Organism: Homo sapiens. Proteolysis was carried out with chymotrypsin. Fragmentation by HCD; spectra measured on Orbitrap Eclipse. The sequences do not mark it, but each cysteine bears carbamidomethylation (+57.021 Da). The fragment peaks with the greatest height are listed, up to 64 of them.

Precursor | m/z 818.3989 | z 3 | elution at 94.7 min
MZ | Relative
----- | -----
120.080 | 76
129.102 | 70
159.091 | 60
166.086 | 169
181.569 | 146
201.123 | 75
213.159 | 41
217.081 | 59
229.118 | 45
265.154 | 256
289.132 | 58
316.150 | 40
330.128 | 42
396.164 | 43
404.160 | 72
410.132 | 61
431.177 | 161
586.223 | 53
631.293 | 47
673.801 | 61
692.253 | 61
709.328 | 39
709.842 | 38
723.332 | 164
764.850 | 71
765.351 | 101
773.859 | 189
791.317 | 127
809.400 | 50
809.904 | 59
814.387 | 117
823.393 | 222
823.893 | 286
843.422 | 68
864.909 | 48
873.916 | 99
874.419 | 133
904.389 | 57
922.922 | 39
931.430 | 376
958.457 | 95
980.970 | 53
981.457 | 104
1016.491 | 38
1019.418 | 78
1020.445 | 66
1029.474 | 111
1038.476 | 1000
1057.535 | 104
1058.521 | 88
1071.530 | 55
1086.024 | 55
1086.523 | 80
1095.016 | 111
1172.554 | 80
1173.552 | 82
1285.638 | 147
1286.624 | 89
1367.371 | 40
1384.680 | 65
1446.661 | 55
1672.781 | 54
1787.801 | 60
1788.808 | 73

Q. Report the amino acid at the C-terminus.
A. It is phenylalanine (F).

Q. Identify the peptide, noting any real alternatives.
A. {"CKDCQVIDGRNVTVTDVDIVF": "99%"}

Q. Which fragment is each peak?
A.
b18^2: 1038.476
b16^2: 931.430
b14^2 M+1: 823.893
y2: 265.154
b14^2: 823.393
b13^2: 773.859
y1: 166.086
b12^2: 723.332
TDVD internal: 431.177
b15^2 M+1: 874.419
b6: 791.317
b14-18^2: 814.387
b19^2: 1095.016
b18-18^2: 1029.474
b13-17^2: 765.351
b15^2: 873.916
b19-17^2: 1086.523
b8: 1019.418
immonium F: 120.080
VT internal: 201.123
b3: 404.160
b13-18^2: 764.850
b11^2: 673.801
b5: 692.253
TD internal: 217.081
b2: 289.132
b7: 904.389
b19-18^2: 1086.024
b17^2: 980.970
b15-18^2: 864.909
ID internal: 229.118
b6^2: 396.164
DVD internal: 330.128
VI internal: 213.159
VTD internal: 316.150
b16-17^2: 922.922

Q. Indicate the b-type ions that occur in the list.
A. b2, b3, b5, b6, b7, b8, b11, b12, b13, b14, b15, b16, b17, b18 and b19.

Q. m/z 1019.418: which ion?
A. The annotation at m/z 1019.418 is b8, which stands for the first 8 residues (CKDCQVID), charge 1+.

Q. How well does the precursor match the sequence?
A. Error +0.9 ppm vs. calculated m/z 818.3982.